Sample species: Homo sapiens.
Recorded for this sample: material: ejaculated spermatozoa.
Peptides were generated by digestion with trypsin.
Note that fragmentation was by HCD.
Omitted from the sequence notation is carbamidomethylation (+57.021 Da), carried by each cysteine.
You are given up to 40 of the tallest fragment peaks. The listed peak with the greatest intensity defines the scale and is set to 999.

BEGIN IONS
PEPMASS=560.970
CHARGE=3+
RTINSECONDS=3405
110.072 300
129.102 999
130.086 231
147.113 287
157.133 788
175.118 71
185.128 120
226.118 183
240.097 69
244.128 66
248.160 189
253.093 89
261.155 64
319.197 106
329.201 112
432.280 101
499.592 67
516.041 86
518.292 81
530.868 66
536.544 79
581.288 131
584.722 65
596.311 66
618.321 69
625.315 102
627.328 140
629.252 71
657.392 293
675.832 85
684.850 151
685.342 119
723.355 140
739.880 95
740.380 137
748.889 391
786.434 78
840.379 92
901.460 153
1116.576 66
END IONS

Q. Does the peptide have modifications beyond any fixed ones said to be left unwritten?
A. Modifications to report: none.

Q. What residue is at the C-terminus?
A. It is lysine (K).

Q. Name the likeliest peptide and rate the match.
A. AIKDHSKDEPQLATK
Posterior probability: 0.99

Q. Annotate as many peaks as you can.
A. Imm-H (110.072), y1-H2O (129.102), y1-NH3 (130.086), y1 (147.113), a2 (157.133), b2 (185.128), int(PQ) (226.118), int(KD) (244.128), y2 (248.160), int(DH) (253.093), y3 (319.197), y6++ (329.201), y4 (432.280), y13+++ (499.592), y11-H2O++ (618.321), b11++ (625.315), y11++ (627.328), y6 (657.392), y12-H2O++ (675.832), y13-H2O++ (739.880), y13-NH3++ (740.380), y13++ (748.889), y7 (786.434), y8 (901.460), y10 (1116.576)